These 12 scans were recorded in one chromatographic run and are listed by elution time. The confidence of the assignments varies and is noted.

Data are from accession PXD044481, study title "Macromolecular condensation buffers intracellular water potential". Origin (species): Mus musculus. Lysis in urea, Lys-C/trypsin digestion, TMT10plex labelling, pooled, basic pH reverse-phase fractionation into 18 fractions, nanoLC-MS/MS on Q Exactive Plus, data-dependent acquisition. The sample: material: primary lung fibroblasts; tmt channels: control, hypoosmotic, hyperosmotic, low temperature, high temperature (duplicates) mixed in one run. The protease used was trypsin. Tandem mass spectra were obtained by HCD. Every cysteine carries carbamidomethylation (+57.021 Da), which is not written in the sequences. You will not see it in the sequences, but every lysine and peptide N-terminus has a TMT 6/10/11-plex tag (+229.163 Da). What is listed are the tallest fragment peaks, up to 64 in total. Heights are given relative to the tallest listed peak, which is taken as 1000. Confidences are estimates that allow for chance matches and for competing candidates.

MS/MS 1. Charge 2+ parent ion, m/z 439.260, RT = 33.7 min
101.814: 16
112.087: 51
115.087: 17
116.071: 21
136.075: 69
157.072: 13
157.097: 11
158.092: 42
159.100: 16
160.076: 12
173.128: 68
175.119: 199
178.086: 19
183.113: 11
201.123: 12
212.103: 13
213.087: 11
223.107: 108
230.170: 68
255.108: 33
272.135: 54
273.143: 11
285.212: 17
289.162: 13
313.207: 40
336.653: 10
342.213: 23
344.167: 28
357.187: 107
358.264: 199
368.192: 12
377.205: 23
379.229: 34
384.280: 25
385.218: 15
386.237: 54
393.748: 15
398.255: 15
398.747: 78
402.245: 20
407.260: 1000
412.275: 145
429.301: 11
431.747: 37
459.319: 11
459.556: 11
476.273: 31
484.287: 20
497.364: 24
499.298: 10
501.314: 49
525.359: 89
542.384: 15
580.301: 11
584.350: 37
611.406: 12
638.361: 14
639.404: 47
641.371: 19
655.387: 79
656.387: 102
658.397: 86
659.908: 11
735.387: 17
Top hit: none found

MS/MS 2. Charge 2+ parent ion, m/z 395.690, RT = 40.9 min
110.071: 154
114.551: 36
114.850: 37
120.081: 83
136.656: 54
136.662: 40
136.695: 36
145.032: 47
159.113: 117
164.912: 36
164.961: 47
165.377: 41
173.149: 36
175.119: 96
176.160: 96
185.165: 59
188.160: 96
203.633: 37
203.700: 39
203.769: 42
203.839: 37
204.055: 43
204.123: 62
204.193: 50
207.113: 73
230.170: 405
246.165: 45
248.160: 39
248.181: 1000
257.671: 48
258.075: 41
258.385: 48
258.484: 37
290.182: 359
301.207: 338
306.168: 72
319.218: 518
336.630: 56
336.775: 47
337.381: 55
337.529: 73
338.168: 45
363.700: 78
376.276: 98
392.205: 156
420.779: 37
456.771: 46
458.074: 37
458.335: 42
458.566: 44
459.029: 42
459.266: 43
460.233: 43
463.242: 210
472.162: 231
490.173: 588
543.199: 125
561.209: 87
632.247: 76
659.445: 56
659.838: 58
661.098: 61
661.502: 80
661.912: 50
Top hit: unassigned

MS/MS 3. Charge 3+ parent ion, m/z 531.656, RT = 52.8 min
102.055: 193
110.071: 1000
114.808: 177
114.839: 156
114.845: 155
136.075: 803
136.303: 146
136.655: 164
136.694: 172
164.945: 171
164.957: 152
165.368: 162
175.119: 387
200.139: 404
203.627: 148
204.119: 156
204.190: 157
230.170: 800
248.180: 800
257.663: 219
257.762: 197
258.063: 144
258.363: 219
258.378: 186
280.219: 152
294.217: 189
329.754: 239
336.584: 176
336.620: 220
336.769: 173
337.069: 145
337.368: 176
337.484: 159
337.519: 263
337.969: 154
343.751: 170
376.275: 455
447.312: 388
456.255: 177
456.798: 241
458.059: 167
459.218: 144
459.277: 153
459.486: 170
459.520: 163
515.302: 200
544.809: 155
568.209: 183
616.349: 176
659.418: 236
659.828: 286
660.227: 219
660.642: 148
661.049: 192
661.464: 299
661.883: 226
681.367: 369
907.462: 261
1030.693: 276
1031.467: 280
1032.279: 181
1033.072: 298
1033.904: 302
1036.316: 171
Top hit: KVPEPQPPSR
Match confidence: 50%
Ions assigned: 230.170 -> whole tag, 175.119 -> y1, 681.367 -> y6, 907.462 -> y8, 456.798 -> b4++, 102.055 -> imm E, 294.217 -> b1++, 456.255 -> y4, 343.751 -> b2++

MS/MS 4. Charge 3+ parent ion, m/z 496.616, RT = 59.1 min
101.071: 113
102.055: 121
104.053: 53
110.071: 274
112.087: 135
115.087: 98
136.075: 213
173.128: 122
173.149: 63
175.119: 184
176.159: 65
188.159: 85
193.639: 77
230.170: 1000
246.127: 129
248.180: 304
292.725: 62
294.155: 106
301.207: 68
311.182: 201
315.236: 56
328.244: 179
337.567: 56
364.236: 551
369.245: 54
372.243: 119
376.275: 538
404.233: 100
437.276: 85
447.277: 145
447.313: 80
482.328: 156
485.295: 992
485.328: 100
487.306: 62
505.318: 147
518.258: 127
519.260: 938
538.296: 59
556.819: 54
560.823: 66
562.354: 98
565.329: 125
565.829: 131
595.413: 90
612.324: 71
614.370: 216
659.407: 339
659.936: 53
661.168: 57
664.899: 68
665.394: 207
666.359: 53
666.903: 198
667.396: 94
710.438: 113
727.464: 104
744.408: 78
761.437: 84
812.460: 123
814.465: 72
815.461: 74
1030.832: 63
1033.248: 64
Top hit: SSDPGRPWK
Match confidence: 70%
Ions assigned: 230.170 -> whole tag, 485.295 -> y6++, 519.260 -> b3, 376.275 -> y1, 659.407 -> y3, 311.182 -> PGR internal, 112.087 -> imm R-NH3, 404.233 -> b2, 562.354 -> y2

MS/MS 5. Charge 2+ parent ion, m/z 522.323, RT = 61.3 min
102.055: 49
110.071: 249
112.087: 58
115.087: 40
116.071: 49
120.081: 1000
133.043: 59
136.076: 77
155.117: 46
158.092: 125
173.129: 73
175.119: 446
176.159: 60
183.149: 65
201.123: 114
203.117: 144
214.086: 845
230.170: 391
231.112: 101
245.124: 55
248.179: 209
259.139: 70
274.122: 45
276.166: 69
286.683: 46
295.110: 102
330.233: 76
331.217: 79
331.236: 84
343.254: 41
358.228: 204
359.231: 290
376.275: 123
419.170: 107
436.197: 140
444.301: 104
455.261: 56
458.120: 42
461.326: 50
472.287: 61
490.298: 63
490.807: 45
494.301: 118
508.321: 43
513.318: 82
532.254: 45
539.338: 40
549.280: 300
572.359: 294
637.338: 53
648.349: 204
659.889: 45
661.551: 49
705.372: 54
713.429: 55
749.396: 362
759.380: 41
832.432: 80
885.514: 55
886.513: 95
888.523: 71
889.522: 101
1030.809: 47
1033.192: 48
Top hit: TLQPLSR
Match confidence: 25%
Ions assigned: 175.119 -> y1, 230.170 -> whole tag, 572.359 -> b3, 158.092 -> y1-NH3, 444.301 -> b2, 513.318 -> precursor-H2O++, 331.217 -> b1, 472.287 -> y4, 112.087 -> imm R-NH3, 455.261 -> y4-NH3, 713.429 -> y6, 245.124 -> y2-NH3

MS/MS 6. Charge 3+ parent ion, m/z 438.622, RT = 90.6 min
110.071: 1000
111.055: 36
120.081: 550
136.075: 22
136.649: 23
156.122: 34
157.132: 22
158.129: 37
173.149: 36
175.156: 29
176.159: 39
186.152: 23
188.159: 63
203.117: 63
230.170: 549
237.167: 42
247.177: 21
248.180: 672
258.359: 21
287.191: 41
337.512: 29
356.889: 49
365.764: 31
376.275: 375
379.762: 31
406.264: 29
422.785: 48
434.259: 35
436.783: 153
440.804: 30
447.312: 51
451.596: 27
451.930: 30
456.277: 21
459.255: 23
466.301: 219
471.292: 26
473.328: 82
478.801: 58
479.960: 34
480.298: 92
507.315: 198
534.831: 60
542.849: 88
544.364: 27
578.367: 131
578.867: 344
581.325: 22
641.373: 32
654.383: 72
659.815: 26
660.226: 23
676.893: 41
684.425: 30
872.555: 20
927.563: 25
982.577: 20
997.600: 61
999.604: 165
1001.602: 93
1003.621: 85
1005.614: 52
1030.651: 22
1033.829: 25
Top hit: no peptide assigned

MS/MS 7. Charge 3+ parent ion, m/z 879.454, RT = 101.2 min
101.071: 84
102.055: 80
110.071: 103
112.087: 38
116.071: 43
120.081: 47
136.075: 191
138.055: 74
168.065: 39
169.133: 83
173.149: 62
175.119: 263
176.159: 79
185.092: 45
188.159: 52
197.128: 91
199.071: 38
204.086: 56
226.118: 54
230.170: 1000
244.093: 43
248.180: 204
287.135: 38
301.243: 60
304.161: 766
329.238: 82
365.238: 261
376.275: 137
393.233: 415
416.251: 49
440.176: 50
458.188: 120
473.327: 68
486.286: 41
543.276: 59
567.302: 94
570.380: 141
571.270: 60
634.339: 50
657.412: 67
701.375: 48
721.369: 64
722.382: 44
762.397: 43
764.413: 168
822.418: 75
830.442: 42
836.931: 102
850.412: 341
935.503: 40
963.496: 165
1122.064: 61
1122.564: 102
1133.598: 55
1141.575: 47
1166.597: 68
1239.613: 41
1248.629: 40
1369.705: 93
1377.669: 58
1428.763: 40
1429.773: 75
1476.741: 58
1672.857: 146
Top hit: none found

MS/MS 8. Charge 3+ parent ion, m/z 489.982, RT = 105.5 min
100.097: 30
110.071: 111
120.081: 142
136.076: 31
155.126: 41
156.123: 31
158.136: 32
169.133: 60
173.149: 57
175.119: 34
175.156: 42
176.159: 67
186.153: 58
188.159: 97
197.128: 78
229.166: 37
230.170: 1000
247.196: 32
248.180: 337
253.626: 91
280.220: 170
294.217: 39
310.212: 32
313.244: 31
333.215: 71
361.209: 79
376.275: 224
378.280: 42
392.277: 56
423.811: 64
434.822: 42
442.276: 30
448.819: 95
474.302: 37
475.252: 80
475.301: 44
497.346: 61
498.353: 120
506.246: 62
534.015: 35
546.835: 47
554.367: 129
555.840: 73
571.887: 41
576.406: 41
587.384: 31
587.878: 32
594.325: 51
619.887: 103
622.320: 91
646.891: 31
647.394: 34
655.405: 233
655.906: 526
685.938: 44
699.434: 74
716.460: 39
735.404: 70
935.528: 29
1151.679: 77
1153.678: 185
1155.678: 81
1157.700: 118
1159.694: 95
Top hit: unidentified

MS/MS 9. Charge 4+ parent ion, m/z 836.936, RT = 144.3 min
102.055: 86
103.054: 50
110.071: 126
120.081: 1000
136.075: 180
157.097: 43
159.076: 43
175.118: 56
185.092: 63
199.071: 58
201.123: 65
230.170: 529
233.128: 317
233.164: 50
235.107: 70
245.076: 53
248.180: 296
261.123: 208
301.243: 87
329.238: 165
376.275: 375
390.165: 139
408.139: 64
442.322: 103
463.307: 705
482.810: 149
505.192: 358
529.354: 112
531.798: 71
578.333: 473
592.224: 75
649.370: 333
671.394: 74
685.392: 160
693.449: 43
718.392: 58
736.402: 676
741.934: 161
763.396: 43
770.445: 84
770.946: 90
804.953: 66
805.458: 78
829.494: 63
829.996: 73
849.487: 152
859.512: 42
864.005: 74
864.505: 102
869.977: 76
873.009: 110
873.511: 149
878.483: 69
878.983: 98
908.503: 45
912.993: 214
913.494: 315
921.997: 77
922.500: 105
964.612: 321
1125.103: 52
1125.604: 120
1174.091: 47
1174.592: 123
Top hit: no reliable match

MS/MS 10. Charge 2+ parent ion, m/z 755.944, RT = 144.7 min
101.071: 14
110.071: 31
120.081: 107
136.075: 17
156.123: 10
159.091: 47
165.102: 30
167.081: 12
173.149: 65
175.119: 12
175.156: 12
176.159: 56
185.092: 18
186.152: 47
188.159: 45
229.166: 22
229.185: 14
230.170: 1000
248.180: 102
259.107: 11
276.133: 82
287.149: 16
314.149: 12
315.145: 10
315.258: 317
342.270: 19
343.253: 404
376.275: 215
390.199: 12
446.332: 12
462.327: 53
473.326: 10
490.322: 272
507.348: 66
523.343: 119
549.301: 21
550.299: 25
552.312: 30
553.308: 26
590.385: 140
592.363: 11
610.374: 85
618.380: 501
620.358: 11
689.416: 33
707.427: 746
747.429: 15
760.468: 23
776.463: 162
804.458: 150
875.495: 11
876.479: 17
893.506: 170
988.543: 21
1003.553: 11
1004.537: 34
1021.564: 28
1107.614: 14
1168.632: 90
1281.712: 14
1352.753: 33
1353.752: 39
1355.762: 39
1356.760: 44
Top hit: LQERHQNK
Match confidence: 30%
Ions assigned: 230.170 -> whole tag, 618.380 -> y3, 343.253 -> b1, 315.258 -> a1, 490.322 -> y2, 376.275 -> y1, 893.506 -> b5, 1168.632 -> y7, 1004.537 -> b6-NH3, 110.071 -> imm H, 1021.564 -> b6, 876.479 -> b5-NH3, 747.429 -> precursor-NH3++, 101.071 -> imm Q, 1003.553 -> b6-H2O, 875.495 -> b5-H2O

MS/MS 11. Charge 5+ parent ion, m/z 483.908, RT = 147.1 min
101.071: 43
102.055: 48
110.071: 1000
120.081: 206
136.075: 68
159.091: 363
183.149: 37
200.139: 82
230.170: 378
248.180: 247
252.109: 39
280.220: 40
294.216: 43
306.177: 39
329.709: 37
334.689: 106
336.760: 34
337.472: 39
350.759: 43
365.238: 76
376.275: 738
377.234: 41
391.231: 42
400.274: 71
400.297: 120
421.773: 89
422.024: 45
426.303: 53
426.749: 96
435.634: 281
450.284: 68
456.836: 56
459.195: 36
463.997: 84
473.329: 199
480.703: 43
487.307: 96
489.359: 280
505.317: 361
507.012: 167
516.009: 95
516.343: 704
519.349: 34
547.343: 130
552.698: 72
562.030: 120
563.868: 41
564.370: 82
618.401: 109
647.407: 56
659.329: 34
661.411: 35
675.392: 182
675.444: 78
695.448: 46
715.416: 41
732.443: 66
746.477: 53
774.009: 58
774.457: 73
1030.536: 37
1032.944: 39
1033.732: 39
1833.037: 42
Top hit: none found

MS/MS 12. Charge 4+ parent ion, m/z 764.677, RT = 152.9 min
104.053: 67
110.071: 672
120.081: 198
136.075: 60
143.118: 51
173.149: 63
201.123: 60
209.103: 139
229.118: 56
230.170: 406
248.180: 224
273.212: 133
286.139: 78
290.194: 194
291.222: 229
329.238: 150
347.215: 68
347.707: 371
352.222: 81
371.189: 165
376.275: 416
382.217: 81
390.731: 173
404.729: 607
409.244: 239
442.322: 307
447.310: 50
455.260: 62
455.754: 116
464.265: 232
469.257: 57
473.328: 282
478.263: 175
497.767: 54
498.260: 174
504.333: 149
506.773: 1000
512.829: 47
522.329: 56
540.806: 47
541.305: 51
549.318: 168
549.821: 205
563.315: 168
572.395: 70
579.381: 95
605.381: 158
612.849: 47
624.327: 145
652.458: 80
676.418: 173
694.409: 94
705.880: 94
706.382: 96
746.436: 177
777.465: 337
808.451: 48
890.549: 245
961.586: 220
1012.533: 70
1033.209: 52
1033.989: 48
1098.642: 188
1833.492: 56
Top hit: unassigned